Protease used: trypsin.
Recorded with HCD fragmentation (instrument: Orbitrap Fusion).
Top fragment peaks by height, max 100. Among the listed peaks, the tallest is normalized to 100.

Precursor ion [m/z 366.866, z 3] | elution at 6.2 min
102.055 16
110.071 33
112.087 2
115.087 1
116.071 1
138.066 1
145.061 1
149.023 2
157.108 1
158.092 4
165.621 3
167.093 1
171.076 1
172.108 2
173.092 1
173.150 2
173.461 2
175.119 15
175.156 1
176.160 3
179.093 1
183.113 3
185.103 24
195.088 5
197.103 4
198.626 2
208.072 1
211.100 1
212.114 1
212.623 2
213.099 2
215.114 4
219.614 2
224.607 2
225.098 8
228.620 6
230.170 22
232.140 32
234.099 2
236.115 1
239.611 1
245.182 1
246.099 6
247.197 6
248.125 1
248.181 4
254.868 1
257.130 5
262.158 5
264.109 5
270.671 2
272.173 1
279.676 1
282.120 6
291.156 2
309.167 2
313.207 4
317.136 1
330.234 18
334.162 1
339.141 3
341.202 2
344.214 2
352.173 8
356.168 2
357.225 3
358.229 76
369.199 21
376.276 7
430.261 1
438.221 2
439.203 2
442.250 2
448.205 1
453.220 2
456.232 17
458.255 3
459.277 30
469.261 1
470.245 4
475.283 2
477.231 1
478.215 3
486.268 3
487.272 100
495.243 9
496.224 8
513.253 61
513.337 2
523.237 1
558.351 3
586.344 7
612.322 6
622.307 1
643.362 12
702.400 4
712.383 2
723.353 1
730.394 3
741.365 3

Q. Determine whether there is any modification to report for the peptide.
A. Yes, it bears a TMT 6/10/11-plex tag on the N-terminus.

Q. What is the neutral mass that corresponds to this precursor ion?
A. The expression (m/z − 1.00728) × 3 evaluates to 1097.576 Da.

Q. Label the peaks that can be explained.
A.
- y(1) +R, 175.119
- y(2) +G, 232.140
- y(3) +H, 369.199
- y(3)++, 185.103
- y(4) +S, 456.232
- y(4)++, 228.620
- y(5) +G, 513.253
- y(5)++, 257.130
- y(6) +V, 612.322
- y(7) +E, 741.365
- b(1) +[TMT6plex]-Q, 358.229
- b(2) +E, 487.272
- b(3) +V, 586.344
- b(4) +G, 643.362
- b(5) +S, 730.394
- y(1)-H2O, 157.108
- y(1)-NH3, 158.092
- y(2)-NH3, 215.114
- y(3)-NH3, 352.173
- y(4)-H2O, 438.221
- y(4)-NH3, 439.203
- y(4)-H2O++, 219.614
- y(5)-H2O, 495.243
- y(5)-NH3, 496.224
- y(5)-H2O++, 248.125
- y(7)-H2O, 723.353
- b(2)-H2O, 469.261
- b(2)-NH3, 470.245
- b(5)-H2O, 712.383
- a(1), 330.234
- a(2), 459.277
- a(3), 558.351
- a(5), 702.400
- int. GS, 145.061
- int. HG-CO, 167.093
- int. HG, 195.088
- int. SH-CO, 197.103
- int. SH, 225.098
- int. GSH-H2O, 264.109
- int. GSH, 282.120
- int. GSHG, 339.141
- immonium E, 102.055
- immonium H, 110.071
- immonium R-NH3, 112.087
- tag ion, 230.170

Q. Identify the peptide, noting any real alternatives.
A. [TMT6plex]-QEVGSHGR (99%)

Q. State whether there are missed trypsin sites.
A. Count: 0.